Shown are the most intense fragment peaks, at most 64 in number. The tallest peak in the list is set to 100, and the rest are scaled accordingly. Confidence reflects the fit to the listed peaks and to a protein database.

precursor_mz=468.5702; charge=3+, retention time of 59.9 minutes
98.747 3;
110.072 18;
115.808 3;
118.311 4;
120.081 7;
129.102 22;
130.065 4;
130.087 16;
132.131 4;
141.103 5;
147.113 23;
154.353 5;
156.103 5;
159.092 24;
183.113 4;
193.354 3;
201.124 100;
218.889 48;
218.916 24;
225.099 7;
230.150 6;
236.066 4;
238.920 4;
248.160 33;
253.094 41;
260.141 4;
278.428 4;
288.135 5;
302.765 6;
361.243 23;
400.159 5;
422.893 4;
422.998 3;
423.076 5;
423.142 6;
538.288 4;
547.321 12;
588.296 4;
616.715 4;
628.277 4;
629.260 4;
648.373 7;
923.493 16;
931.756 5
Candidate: DLDHFQTWLTK
Estimated confidence: 99%
Modified residues: none | Molecular formula: C65H94N16O19 | Calculated mass: 1402.6881 Da | Precursor error: +0.5 ppm | Bond coverage: 8 of 10 | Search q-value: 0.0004 | Neutral mass: 1402.689 Da | Order taken from the database: D1-L2, D3-H4
Assigned peaks: 147.11 is y1, 248.16 is y2, 361.24 is y3, 547.32 is y4, 648.37 is y5, 923.49 is y7, 588.30 is y9++, 628.28 is b5, 129.10 is y1-H2O, 130.09 is y1-NH3, 230.15 is y2-H2O, 201.12 is a2, 225.10 is internal DH-CO, 253.09 is internal DH, 260.14 is internal TW-CO, 288.14 is internal TW, 400.16 is internal DHF, 110.07 is immonium H, 120.08 is immonium F, 159.09 is immonium W

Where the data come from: The biological material was derived from Drosophila melanogaster. Experimental condition: material: flight muscle. Enzymatic digestion was performed using trypsin. The instrument was Q Exactive HF, and the fragmentation method was HCD.